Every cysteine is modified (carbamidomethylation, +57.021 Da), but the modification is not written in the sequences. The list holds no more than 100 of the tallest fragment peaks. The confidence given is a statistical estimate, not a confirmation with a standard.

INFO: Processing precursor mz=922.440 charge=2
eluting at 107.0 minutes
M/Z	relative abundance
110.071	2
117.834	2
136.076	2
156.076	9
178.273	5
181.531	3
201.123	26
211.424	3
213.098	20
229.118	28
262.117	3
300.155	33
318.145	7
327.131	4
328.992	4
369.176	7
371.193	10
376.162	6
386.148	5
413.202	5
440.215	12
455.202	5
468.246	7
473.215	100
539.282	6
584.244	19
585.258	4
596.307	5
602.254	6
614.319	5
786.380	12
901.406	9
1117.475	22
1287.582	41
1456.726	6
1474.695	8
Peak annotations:
110.071: H immonium
136.076: Y immonium
156.076: y1
201.123: a2
213.098: y2
229.118: b2
300.155: b3
318.145: internal-PYG
371.193: b4
376.162: y3
440.215: b5-18
455.202: y4-18
473.215: y4
539.282: b6-18
584.244: y5-18
596.307: b7-18
602.254: y5
614.319: b7
786.380: y7
901.406: y8
1117.475: y10
1287.582: y12
Possible sequences:
1) DIAASVGISEDALEPYGH 0.99
PTMs: none
Chemical formula: C80H122N20O30
Matched intensity: 85%
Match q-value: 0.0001
From protein: Formate--tetrahydrofolate ligase (fhs, Q99TD2)
Observed mass: 1842.865 Da
Termini: one end was not made by the enzyme
Order taken from the database: D1-I2, S5-V6, S9-E10, A12-L13

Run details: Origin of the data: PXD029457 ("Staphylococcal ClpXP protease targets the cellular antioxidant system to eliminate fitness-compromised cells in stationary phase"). The material is from Staphylococcus aureus. The protein sample was treated with trypsin for digestion. Tandem mass spectra were obtained on Orbitrap Fusion Lumos.